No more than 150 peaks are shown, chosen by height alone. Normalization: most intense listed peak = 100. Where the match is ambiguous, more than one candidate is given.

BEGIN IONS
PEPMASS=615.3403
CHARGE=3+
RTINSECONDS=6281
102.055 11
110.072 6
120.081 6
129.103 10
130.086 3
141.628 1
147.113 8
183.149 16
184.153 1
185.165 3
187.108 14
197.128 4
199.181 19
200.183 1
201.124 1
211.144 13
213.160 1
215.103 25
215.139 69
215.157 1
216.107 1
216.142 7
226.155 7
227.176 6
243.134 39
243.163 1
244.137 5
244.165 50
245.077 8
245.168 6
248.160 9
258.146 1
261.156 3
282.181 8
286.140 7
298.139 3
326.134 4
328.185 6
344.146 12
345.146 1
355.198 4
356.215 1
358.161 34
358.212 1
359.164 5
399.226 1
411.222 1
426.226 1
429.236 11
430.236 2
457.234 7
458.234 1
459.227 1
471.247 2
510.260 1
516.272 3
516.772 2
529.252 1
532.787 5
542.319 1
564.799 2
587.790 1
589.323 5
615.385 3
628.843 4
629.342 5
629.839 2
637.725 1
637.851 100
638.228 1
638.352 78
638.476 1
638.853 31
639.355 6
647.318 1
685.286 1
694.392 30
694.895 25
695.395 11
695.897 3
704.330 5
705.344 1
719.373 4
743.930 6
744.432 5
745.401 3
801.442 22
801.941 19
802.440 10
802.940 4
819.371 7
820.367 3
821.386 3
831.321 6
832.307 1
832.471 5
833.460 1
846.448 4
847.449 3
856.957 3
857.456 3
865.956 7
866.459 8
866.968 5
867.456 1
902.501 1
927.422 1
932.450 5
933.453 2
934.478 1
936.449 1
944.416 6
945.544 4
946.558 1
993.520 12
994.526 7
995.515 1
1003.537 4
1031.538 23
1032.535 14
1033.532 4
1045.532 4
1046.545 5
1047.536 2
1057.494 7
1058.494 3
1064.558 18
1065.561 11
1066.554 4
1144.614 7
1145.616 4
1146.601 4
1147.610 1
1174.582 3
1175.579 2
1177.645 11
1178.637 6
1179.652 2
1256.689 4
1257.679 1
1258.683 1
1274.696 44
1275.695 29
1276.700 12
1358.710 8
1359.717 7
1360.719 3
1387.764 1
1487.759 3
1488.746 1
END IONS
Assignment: LEDVLPLAFTRLCEPK (99%)
Mods: none | Error: +4.2 ppm | Neutral mass: 1842.999 Da | Residues the ladder does not order: R11-C13
Matched peaks:
imm E	102.055
imm F	120.081
y1-H2O	129.103
y1-NH3	130.086
y1	147.113
internal LP-CO	183.149
internal LP-CO isotope	184.153
internal VL-CO	185.165
y3++	187.108
internal LP	211.144
internal VL	213.160
internal DV	215.103
a2	215.139
internal DV isotope	216.107
a2 isotope	216.142
y2-H2O	226.155
b2	243.134
b2 isotope	244.137
y2	244.165
internal ED	245.077
y2 isotope	245.168
internal PLA	282.181
internal EDV-H2O	326.134
internal DVL	328.185
internal EDV	344.146
internal EDV isotope	345.146
y3-H2O	355.198
b3	358.161
b3 isotope	359.164
a4	429.236
a4 isotope	430.236
b4	457.234
b4 isotope	458.234
y9++	532.787
y10++	589.323
y11-H2O++	628.843
y11-NH3++	629.342
y11-NH3++ isotope	629.839
y11++	637.851
y11++ isotope	638.352
y11++ 2nd isotope	638.853
y11++ 3rd isotope	639.355
y12++	694.392
y12++ isotope	694.895
y12++ 2nd isotope	695.395
y12++ 3rd isotope	695.897
y13++	743.930
y13++ isotope	744.432
y6	745.401
y14++	801.442
y14++ isotope	801.941
y14++ 2nd isotope	802.440
y14++ 3rd isotope	802.940
y7	846.448
y7 isotope	847.449
y15-H2O++	856.957
y15-H2O++ isotope	857.456
y15++	865.956
y15++ isotope	866.459
y15++ 2nd isotope	866.968
y8	993.520
y8 isotope	994.526
y9-H2O	1046.545
y9-NH3	1047.536
y9	1064.558
y9 isotope	1065.561
y10	1177.645
y11-H2O	1256.689
y11	1274.696
y11 isotope	1275.695
y11 2nd isotope	1276.700
y12	1387.764
Further peaks fit a co-eluting peptide: LLFGHSTEGDILELIDGHFDTK (4+, m/z 615.06): b2 227.176, y2 248.160, y4 510.260, y5 647.318, y8 932.450, y9 1045.532, b10 1057.494, y10 1174.582

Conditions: Organism of origin: Mus musculus. Sample conditions: strain: C57BL/10J; extract: SDS lysate, MED FASP LysC and trypsin digest. Digestion: trypsin. Recorded with HCD fragmentation (instrument: Q Exactive HF).